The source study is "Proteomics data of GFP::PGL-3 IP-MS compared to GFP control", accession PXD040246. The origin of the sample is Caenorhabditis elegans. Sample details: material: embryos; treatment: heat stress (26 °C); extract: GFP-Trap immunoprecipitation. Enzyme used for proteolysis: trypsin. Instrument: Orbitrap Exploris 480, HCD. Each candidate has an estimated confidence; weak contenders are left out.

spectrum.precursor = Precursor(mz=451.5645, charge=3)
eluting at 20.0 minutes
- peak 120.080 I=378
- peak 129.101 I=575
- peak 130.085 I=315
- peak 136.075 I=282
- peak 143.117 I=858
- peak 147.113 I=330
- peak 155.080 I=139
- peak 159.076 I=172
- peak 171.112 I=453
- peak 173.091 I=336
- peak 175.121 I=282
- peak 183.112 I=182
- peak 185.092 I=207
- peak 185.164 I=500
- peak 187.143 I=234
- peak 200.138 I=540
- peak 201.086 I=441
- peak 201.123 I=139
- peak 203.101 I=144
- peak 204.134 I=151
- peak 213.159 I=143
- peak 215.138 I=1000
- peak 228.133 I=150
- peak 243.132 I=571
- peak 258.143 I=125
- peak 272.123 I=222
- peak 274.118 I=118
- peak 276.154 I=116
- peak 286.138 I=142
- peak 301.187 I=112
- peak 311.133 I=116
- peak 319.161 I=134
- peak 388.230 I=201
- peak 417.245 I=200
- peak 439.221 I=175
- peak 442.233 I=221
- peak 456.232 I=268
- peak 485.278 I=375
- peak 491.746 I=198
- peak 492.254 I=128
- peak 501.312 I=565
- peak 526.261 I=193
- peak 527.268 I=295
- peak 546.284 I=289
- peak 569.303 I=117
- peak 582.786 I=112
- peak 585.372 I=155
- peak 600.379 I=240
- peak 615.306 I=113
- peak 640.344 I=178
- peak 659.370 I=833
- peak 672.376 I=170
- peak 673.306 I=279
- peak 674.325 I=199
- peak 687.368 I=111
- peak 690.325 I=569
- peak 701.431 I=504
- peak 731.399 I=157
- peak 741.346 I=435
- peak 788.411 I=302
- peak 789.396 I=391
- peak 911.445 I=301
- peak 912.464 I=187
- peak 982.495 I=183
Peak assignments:
y1 +K: 147.11
y2 +D[+57.0215]: 319.16
y4 +HI: 569.30
y6 +GD: 741.35
y8 +GL: 911.45
y8^2: 456.23
y9 +A: 982.50
y9^2: 491.75
y10^2 +A: 527.27
b2 +VA: 171.11
b5 +EAA: 442.23
y1-H2O: 129.10
y1-NH3: 130.09
y4-H2O^2: 276.15
y11-H2O^2: 582.79
a2: 143.12
internal GLG: 228.13
internal AEA: 272.12
internal LGD: 286.14
Sequences that fit:
1. VAEAAGLGDHID[+57.0215]K	more likely than not
Measured neutral mass: 1351.672 Da